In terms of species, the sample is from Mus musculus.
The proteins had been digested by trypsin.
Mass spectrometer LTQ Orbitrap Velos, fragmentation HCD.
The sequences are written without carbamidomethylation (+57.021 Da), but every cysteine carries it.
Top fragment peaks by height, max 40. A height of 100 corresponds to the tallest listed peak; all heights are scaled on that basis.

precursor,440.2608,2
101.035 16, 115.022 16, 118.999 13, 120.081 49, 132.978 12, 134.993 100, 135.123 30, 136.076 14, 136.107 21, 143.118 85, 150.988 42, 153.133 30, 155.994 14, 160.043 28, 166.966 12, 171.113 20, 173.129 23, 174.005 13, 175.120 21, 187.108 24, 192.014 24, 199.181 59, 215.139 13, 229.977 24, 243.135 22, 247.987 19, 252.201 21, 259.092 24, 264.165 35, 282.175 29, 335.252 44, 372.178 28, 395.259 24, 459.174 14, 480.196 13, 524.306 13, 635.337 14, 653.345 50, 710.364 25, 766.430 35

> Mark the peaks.
135.123: y1-H2O | 136.107: y1-NH3 | 153.133: y1 | 199.181: a2 | 264.165: y2-H2O | 282.175: y2 | 372.178: int. LEE | 395.259: y3 | 524.306: y4 | 635.337: y5-H2O | 653.345: y5 | 766.430: y6

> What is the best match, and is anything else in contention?
ILEEIEK(+6.02)
Estimated confidence: 99%

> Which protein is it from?
Calmodulin-regulated spectrin-associated protein 3 (Camsap3, Q80VC9), residues 1149 to 1155 (not unique: other genes encoding it, 4).

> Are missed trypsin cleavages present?
None were missed.